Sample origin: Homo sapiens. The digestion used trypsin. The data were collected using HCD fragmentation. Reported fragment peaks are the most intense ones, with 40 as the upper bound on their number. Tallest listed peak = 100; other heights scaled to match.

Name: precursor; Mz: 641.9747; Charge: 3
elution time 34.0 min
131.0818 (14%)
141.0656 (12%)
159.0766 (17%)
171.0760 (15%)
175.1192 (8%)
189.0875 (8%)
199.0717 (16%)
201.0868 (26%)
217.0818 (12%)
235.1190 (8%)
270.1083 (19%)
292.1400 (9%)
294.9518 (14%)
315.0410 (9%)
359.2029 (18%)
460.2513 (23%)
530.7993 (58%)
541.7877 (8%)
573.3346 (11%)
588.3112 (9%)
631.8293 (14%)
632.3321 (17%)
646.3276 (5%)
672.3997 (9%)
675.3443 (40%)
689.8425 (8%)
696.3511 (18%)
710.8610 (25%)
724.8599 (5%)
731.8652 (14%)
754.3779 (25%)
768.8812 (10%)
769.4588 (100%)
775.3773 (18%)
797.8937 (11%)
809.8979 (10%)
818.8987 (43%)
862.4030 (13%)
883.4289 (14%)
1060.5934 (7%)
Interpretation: [Acetyl]-ASESSASSDGPHPVITPSR (99%)
Error: +2.7 ppm
Intensity explained: 72%
Cleavages seen: 14 of 18
Protein: Mucin-20 (MUC20, Q8N307)
Organism: Homo sapiens
Assignments:
y7+: 769.4588
y10++: 530.7993
y13++: 675.3443
b2+: 201.0868
y15++: 754.3779
y14++: 710.8610
y4+: 460.2513
internal DGP: 270.1083
y3+: 359.2029
internal SA: 159.0766
y12++ isotope: 632.3321
internal SE-H2O: 199.0717
y12++: 631.8293
internal SA-CO: 131.0818
internal SE: 217.0818
internal SA-H2O: 141.0656
y5+: 573.3346
y16++: 797.8937
y11++: 588.3112
internal GPH: 292.1400
y6+: 672.3997
internal PH: 235.1190
internal SE-CO: 189.0875
y1+: 175.1192
y10+: 1060.5934